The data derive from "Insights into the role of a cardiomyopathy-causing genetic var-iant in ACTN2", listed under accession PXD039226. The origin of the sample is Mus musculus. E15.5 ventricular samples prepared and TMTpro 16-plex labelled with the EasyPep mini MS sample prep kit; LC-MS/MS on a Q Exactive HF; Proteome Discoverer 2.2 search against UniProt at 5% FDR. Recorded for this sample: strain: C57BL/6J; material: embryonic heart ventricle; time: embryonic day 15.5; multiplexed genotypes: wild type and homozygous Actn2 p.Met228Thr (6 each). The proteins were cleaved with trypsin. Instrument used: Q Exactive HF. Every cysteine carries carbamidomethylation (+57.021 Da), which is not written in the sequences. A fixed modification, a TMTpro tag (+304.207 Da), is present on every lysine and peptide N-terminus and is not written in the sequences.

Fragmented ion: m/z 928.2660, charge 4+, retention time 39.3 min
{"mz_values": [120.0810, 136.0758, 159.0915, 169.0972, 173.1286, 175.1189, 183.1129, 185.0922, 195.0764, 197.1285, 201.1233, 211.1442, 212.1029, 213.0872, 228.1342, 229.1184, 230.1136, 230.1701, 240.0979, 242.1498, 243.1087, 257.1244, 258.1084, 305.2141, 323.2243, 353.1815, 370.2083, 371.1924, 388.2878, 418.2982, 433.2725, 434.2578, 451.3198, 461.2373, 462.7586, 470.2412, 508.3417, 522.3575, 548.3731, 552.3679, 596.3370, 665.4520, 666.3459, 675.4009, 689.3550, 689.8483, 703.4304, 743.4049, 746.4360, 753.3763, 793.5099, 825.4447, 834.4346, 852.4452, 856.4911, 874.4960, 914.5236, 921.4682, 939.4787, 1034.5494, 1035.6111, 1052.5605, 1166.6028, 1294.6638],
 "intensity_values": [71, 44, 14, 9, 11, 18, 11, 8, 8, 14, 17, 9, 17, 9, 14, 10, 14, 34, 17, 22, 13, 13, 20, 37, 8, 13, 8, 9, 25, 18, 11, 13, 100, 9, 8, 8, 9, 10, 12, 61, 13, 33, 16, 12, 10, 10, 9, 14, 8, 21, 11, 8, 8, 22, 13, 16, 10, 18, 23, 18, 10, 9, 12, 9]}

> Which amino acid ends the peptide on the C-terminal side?
Lysine, K.

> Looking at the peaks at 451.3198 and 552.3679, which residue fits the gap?
Gap 101.0481: threonine (T), residue mass 101.0477.

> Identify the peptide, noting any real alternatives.
#1 ETMSVSLNQTVTQLQQLLQEVNQQLTK 0.99

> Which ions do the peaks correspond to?
intact tag at 305.2141, LQE-H2O internal at 353.1815, QLQ internal at 370.2083, LQE internal at 371.1924, b1 at 434.2578, y1 at 451.3198, y2 at 552.3679, y3 at 665.4520, b3 at 666.3459, b4 at 753.3763, y4 at 793.5099, b5-H2O at 834.4346, b5 at 852.4452, b6-H2O at 921.4682, b6 at 939.4787, b7-H2O at 1034.5494, y6 at 1035.6111, b7 at 1052.5605, b8 at 1166.6028, b9 at 1294.6638

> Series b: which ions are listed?
b1, b3, b4, b5, b6, b7, b8 and b9.